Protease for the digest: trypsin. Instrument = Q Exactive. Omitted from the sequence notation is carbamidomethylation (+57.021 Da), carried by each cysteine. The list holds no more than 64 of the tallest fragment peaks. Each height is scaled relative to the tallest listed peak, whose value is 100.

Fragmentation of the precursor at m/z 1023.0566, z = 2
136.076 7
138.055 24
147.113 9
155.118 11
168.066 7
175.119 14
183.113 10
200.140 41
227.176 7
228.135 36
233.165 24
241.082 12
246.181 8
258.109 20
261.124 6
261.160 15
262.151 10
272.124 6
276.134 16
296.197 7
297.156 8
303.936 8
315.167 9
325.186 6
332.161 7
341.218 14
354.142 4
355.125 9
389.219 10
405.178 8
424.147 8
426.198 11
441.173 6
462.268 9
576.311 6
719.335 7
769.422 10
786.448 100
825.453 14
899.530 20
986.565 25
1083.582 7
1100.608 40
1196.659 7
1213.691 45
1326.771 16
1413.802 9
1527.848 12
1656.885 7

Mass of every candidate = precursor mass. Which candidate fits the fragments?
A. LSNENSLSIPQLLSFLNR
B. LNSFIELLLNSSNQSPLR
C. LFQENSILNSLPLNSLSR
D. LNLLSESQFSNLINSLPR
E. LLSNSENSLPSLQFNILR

It's C: LFQENSILNSLPLNSLSR. In terms of matched b and y ions, the counts are 2 for A, 3 for B, 16 for C, 3 for D and 2 for E.

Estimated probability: 99%
What each peak is:
786.448,y7
1213.691,y11
200.140,internal LN-CO
1100.608,y10
228.135,internal LN
986.565,y9
233.165,a2
899.530,y8
258.109,internal QE
1326.771,y12
276.134,internal FQ
261.160,b2
175.119,y1
341.218,internal ILN
1527.848,y14
389.219,b3
769.422,y7-NH3
262.151,y2
315.167,internal NSI
1413.802,y13
462.268,y4
405.178,internal FQE
297.156,internal NSI-H2O
1083.582,y10-NH3
1656.885,y15
1196.659,y11-NH3
719.335,b6
227.176,internal IL
576.311,y5
325.186,internal PLN